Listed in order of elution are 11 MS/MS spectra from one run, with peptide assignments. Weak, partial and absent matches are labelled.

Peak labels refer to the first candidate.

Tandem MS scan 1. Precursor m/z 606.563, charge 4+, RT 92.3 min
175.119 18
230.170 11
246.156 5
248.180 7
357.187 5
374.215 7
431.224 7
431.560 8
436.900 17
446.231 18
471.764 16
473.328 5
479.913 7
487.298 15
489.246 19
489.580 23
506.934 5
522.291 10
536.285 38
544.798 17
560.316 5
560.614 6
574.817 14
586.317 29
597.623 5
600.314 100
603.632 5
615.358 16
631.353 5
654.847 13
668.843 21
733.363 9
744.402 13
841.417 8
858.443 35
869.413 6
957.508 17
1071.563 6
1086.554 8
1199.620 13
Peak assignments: 175.119 y(1); 246.156 y(2); 374.215 y(3); 487.298 y(4); 615.358 y(5); 744.402 y(6); 858.443 y(7); 957.508 y(8); 1086.554 y(9); 471.764 b(6) 2+; 1071.563 b(7); 536.285 b(7) 2+; 1199.620 b(8); 600.314 b(8) 2+; 668.843 b(9) 2+; 446.231 b(9) 3+; 733.363 b(10) 2+; 489.246 b(10) 3+; 357.187 y(3)-NH3; 841.417 y(7)-NH3; 230.170 cleaved tag; 489.580 b(10) 3+ isotope
Proposed sequence: (tmt)-AQREVEEQHEVNEQLQAR as its M+1 isotope
Chance of being right: 0.99
Other candidates: none found
Elemental formula: C97[13C]4H165N32[15N]O36; Monoisotopic mass: 2421.2200 Da; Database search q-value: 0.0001; Protein's organism: Homo sapiens

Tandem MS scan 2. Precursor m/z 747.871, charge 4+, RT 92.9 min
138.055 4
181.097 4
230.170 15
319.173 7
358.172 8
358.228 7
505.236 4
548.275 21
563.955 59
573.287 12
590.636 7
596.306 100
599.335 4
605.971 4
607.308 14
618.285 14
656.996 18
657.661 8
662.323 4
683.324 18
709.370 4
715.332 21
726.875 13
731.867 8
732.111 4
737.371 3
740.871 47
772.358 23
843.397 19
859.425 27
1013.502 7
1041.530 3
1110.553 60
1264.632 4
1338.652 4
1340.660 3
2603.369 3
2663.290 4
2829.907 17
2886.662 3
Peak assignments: 319.173 y(3); 505.236 y(5); 618.285 y(6); 715.332 y(7); 358.172 y(7) 2+; 772.358 y(8); 843.397 y(9); 1013.502 y(11); 1110.553 y(12); 1264.632 y(14); 358.228 b(1); 599.335 b(4); 607.308 b(11) 2+; 740.871 b(14) 2+; 731.867 b(14)-H2O 2+; 230.170 cleaved tag
Proposed sequence: (tmt)-QGPSGASGERGPP(ox)GPM(ox)GPPGLAGPP(ox)GESGR
Chance of being right: 0.30
Other candidates: (tmt)-QGPSGASGERGPP(ox)GP(ox)MGPPGLAGPP(ox)GESGR [0.05]

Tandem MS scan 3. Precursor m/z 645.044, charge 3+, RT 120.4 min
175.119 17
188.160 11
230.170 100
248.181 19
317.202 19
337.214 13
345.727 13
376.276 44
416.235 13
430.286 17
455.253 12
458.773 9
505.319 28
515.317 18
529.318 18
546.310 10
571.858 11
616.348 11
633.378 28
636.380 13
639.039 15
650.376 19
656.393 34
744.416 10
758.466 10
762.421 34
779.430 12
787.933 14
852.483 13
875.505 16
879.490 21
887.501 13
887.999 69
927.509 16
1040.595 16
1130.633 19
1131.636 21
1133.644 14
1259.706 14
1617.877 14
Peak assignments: 376.276 y(1); 505.319 y(2); 633.378 y(3); 762.421 y(4); 875.505 y(5); 1259.706 y(9); 317.202 b(1); 430.286 b(2); 337.214 b(4) 2+; 529.318 b(8) 2+; 650.376 b(10) 2+; 616.348 y(3)-NH3; 744.416 y(4)-H2O; 656.393 b(4)-NH3; 927.509 b(7)-NH3; 1040.595 b(8)-NH3; 639.039 precursor-NH3 3+; 230.170 cleaved tag
Proposed sequence: (tmt)-SLSRPSSLIEQEK(tmt) as its M+1 isotope
Chance of being right: 0.99
Other candidates: none found
Elemental formula: C78[13C]8H148N20[15N]2O27; Monoisotopic mass: 1931.1093 Da; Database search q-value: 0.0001; Protein's organism: Homo sapiens

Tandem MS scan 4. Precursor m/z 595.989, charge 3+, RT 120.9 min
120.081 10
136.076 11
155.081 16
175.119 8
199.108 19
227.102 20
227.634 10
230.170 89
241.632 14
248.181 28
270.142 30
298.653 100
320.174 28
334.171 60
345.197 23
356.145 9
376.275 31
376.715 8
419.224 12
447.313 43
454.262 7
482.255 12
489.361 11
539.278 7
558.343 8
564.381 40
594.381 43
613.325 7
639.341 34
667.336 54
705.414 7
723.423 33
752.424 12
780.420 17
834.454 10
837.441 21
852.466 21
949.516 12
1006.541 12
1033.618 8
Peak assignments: 447.313 y(2); 594.381 y(3); 723.423 y(4); 852.466 y(5); 949.516 y(6); 1006.541 y(7); 345.197 b(1); 482.255 b(2); 241.632 b(2) 2+; 539.278 b(3); 270.142 b(3) 2+; 298.653 b(4) 2+; 667.336 b(5); 334.171 b(5) 2+; 780.420 b(6); 837.441 b(7); 419.224 b(7) 2+; 705.414 y(4)-H2O; 834.454 y(5)-H2O; 454.262 a(2); 639.341 a(5); 752.424 a(6); 155.081 internal-GP; 199.108 internal-PE-CO; 227.102 internal-PE; 356.145 internal-PEE; 120.081 Imm-F; 230.170 cleaved tag
Proposed sequence: (tmt)-DHGGALGPEEFK(tmt)A
Chance of being right: 0.99
Other candidates: none found
Elemental formula: C74[13C]8H126N18[15N]2O24; Monoisotopic mass: 1784.9463 Da; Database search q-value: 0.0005; Protein's organism: Homo sapiens; Specificity: one end was not made by the enzyme

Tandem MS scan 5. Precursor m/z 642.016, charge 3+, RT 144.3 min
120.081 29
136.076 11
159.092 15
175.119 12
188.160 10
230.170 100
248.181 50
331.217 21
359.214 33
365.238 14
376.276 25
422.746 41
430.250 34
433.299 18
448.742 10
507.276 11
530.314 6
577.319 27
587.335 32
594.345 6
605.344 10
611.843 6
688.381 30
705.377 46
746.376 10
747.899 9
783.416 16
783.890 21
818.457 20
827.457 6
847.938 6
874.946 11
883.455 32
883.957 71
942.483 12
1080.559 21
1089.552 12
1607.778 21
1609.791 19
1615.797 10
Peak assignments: 376.276 y(1); 433.299 y(2); 530.314 y(3); 587.335 y(4); 688.381 y(5); 422.746 y(6) 2+; 747.899 y(11) 2+; 783.416 y(12) 2+; 359.214 b(1); 430.250 b(2); 577.319 b(3); 705.377 b(4); 818.457 b(5); 1080.559 b(7); 746.376 b(11) 2+; 827.457 y(6)-NH3; 942.483 y(7)-NH3; 1089.552 y(8)-NH3; 331.217 a(1); 120.081 Imm-F; 230.170 cleaved tag
Proposed sequence: (tmt)-EAFQLFDRTGD(-h2o)GK(tmt)
Chance of being right: 0.85
Other candidates: none found
Elemental formula: C81[13C]8H136N20[15N]2O25; Monoisotopic mass: 1923.0256 Da; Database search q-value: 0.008; Protein's organism: Homo sapiens

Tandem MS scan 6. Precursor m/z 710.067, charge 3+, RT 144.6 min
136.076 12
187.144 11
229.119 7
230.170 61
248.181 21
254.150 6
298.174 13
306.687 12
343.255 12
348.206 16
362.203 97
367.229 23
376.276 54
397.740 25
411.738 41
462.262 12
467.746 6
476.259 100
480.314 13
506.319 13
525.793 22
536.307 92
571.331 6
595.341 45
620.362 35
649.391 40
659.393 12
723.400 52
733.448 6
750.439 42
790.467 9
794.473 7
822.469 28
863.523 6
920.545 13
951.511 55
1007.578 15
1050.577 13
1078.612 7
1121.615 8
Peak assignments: 376.276 y(1); 536.307 y(2); 649.391 y(3); 750.439 y(4); 863.523 y(5); 920.545 y(6); 1007.578 y(7); 1078.612 y(8); 367.229 b(1); 480.314 b(2); 595.341 b(3); 298.174 b(3) 2+; 723.400 b(4); 362.203 b(4) 2+; 822.469 b(5); 411.738 b(5) 2+; 951.511 b(6); 476.259 b(6) 2+; 1050.577 b(7); 525.793 b(7) 2+; 1121.615 b(8); 467.746 b(6)-NH3 2+; 794.473 a(5); 229.119 internal-LD; 230.170 cleaved tag
Proposed sequence: (tmt)-HLDQVEVASGLTLC(cam)K(tmt)
Chance of being right: 0.99
Other candidates: none found
Elemental formula: C87[13C]8H160N22[15N]2O28S; Monoisotopic mass: 2127.1764 Da; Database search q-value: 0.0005; Protein's organism: Homo sapiens; Specificity: one end was not made by the enzyme

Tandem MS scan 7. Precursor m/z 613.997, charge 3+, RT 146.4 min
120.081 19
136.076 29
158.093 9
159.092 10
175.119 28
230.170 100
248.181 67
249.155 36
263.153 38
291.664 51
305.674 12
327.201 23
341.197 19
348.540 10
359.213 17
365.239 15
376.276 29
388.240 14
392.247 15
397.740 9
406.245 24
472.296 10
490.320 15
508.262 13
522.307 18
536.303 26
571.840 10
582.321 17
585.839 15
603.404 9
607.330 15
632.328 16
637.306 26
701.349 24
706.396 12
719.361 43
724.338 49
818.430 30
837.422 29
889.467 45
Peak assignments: 175.119 y(1); 637.306 y(6); 724.338 y(7); 837.422 y(8); 359.213 b(1); 472.296 b(2); 632.328 b(3); 719.361 b(4); 818.430 b(5); 889.467 b(6); 158.093 y(1)-NH3; 701.349 b(4)-H2O; 136.076 Imm-Y; 230.170 cleaved tag
Proposed sequence: (tmt)-EIC(cam)SVAIISGGQGYR as its M+1 isotope
Chance of being right: 0.90
Other candidates: none found
Elemental formula: C76[13C]4H132N21[15N]O25S; Monoisotopic mass: 1837.9559 Da; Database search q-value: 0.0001; Protein's organism: Homo sapiens

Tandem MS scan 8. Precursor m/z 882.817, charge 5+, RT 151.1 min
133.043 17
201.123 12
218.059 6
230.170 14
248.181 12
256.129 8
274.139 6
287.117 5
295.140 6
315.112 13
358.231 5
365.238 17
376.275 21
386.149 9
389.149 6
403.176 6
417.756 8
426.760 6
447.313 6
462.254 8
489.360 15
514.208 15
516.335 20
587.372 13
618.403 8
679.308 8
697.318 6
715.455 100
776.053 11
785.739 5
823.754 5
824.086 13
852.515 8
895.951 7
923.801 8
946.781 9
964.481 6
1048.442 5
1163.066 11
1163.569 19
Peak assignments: 376.275 y(1); 489.360 y(2); 618.403 y(3); 715.455 y(4); 358.231 y(4) 2+; 852.515 y(5); 426.760 y(5) 2+; 895.951 y(14) 2+; 964.481 y(15) 2+; 1163.569 y(18) 2+; 417.756 y(5)-H2O 2+; 218.059 internal-C(cam)G; 256.129 internal-SVS-H2O; 274.139 internal-SVS; 315.112 internal-PGC(cam); 386.149 internal-PGC(cam)A; 514.208 internal-PGC(cam)AQ; 133.043 Imm-C(cam); 230.170 cleaved tag
Proposed sequence: (tmt)-DLC(cam)GC(cam)YSVSSVLPGC(cam)AQPWN(deam)HGETFTC(cam)TAAHPELK(tmt) as its M+1 isotope
Chance of being right: 0.25
Other candidates: (tmt)-DLC(cam)GC(cam)YSVSSVLPGC(cam)AQPWNHGETFTC(cam)TAAHPELK(tmt) as its M+2 isotope [0.20]; (tmt)-DLC(cam)GC(cam)YSVSSVLPGC(cam)AQ(deam)PWNHGETFTC(cam)TAAHPELK(tmt) as its M+1 isotope [0.15]

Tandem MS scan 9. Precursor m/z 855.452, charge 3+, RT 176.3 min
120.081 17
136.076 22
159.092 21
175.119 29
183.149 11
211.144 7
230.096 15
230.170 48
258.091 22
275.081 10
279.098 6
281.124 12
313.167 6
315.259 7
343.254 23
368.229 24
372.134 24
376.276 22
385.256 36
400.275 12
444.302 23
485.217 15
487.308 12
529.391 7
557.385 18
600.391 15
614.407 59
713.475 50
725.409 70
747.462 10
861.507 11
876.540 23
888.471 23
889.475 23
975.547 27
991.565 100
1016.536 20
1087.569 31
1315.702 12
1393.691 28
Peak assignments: 175.119 y(1); 385.256 y(3); 725.409 y(6); 888.471 y(7); 1016.536 y(8); 1087.569 y(9); 343.254 b(1); 444.302 b(2); 557.385 b(3); 614.407 b(4); 713.475 b(5); 876.540 b(6); 991.565 b(7); 368.229 y(3)-NH3; 315.259 a(1); 529.391 a(3); 183.149 internal-PL-CO; 211.144 internal-PL; 230.096 internal-PC(cam)-CO; 258.091 internal-PC(cam); 275.081 internal-C(cam)N; 279.098 internal-YD; 372.134 internal-PC(cam)N; 485.217 internal-PC(cam)NL; 136.076 Imm-Y; 159.092 Imm-W; 230.170 cleaved tag; 889.475 y(7) isotope
Proposed sequence: (tmt)-ITIGVYDPC(cam)NLAQYPGWPLR as its M+2 isotope
Chance of being right: 0.98
Other candidates: none found
Elemental formula: C116[13C]4H181N28[15N]O31S; Monoisotopic mass: 2561.3304 Da; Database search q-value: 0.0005; Protein's organism: Homo sapiens

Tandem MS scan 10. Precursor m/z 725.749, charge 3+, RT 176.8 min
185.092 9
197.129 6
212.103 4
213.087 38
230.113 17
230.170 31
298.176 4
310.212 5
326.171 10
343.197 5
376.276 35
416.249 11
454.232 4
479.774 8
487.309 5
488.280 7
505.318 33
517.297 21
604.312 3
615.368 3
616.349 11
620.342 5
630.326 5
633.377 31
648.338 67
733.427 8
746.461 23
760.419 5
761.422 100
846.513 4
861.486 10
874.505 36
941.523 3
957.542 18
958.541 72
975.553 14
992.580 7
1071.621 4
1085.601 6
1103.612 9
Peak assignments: 376.276 y(1); 505.318 y(2); 633.377 y(3); 746.461 y(4); 861.486 y(5); 958.541 y(6); 479.774 y(6) 2+; 1071.621 y(7); 416.249 b(1); 517.297 b(2); 648.338 b(3); 761.422 b(4); 874.505 b(5); 975.553 b(6); 1103.612 b(7); 487.309 y(2)-H2O; 615.368 y(3)-H2O; 616.349 y(3)-NH3; 941.523 y(6)-NH3; 630.326 b(3)-H2O; 957.542 b(6)-H2O; 1085.601 b(7)-H2O; 620.342 a(3); 733.427 a(4); 846.513 a(5); 185.092 internal-PD-CO; 212.103 internal-TQ-H2O; 213.087 internal-PD; 230.113 internal-TQ; 326.171 internal-LPD; 343.197 internal-ITQ; 454.232 internal-QLPD; 230.170 cleaved tag
Proposed sequence: (tmt)-WTMLITQLPDIQEK(tmt) as its M+1 isotope
Chance of being right: 0.99
Other candidates: none found
Elemental formula: C94[13C]8H166N20[15N]2O27S; Monoisotopic mass: 2173.2223 Da; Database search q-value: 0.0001; Protein's organism: Homo sapiens

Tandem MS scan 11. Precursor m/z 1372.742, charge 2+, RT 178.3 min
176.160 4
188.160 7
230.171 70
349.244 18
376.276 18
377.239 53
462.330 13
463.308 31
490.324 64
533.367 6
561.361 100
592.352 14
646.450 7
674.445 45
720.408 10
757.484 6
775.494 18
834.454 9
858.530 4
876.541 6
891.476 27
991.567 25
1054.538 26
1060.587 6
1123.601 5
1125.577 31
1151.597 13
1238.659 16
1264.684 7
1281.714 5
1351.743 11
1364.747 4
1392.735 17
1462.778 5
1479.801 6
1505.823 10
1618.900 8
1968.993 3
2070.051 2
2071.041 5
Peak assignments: 376.276 y(1); 463.308 y(2); 592.352 y(3); 720.408 y(4); 834.454 y(5); 891.476 y(6); 1054.538 y(7); 1125.577 y(8); 1238.659 y(9); 1351.743 y(10); 1479.801 y(11); 1968.993 y(15); 2070.051 y(16); 377.239 b(1); 490.324 b(2); 561.361 b(3); 674.445 b(4); 775.494 b(5); 876.541 b(6); 991.567 b(7); 1151.597 b(8); 1264.684 b(9); 1392.735 b(10); 1505.823 b(11); 1618.900 b(12); 1462.778 y(11)-NH3; 757.484 b(5)-H2O; 858.530 b(6)-H2O; 349.244 a(1); 462.330 a(2); 533.367 a(3); 646.450 a(4); 1123.601 a(8); 1364.747 a(10); 230.171 cleaved tag; 2071.041 y(16) isotope
Proposed sequence: (tmt)-FLAITTDC(cam)LQLLAYGNQESK(tmt) as its M+1 isotope
Chance of being right: 0.50
Other candidates: (tmt)-FLAITTDC(cam)LQILAYGNQESK(tmt) as its M+1 isotope [0.50]

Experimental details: Organism(s): Homo sapiens. Sample details: material: lung tissue; clinical group: never-smoker lung adenocarcinoma without EGFR or ALK alteration; extract: tryptic peptides, high-pH reversed-phase fraction, global proteome; fraction: 22. The protease here was trypsin. Which instrument and fragmentation? Q Exactive and HCD.